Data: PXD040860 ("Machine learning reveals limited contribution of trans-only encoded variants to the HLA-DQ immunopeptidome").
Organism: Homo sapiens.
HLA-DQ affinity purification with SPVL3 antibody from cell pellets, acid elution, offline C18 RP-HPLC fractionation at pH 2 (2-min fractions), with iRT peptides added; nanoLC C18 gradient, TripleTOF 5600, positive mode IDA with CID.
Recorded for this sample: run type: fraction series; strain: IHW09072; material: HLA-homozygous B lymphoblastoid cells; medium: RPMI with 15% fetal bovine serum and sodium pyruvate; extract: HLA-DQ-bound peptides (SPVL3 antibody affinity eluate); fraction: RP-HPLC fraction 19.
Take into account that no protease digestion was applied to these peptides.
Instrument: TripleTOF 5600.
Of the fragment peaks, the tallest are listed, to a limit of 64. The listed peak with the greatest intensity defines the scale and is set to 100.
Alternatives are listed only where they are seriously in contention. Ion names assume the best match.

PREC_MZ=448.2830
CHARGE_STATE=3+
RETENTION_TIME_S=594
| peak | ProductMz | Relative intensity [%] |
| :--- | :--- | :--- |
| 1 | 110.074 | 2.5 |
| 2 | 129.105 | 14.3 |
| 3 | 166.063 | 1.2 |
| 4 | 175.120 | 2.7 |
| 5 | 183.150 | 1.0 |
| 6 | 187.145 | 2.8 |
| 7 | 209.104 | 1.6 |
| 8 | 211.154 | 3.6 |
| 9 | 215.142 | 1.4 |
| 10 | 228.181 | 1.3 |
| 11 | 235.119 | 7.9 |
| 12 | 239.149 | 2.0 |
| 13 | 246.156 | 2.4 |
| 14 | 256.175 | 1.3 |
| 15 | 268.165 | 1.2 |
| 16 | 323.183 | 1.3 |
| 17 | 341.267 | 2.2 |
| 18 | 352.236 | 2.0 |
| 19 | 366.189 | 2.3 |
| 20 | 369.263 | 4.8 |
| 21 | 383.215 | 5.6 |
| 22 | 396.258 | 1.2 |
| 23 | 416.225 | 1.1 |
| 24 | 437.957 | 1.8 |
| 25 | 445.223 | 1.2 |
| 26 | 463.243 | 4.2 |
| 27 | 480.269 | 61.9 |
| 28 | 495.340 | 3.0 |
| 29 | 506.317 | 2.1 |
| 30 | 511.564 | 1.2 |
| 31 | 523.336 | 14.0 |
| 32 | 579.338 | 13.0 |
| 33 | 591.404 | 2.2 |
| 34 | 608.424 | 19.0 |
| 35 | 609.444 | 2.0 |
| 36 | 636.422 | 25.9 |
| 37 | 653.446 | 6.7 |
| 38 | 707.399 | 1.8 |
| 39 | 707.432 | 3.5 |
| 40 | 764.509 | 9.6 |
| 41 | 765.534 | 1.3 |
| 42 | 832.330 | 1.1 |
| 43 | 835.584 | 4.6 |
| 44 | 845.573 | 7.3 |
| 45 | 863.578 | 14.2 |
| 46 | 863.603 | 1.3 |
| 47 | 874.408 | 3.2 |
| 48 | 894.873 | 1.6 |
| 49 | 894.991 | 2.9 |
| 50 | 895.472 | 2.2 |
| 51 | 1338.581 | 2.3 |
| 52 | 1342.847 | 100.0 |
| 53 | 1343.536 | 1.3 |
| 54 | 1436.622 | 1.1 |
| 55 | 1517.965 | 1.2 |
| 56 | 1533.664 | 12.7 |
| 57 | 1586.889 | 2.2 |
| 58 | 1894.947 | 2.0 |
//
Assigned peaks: 175.120: y1 +R, 246.156: y2 +A, 383.215: y3 +H, 480.269: y4 +P, 579.338: y5 +V, 707.432: y6 +K, 396.258: y11+++, 256.175: b2 +RV, 369.263: b3 +L, 523.336: b5 +PG, 636.422: b6 +L, 764.509: b7 +K, 863.578: b8 +V, 366.189: y3-NH3, 463.243: y4-NH3, 239.149: b2-NH3, 352.236: b3-NH3, 506.317: b5-NH3, 845.573: b8-H2O, 228.181: a2, 341.267: a3, 495.340: a5, 608.424: a6, 835.584: a8, 1342.847: p, 209.104: int(HA), 235.119: int(PH), 268.165: int(LPG), 110.074: imm. H
Ranked matches: {"RVLPGLKVPHAR": "99%"}
Modified residues: none; Theoretical neutral mass: 1341.8357 Da; Protein's organism: Homo sapiens; Order taken from the database: P4-G5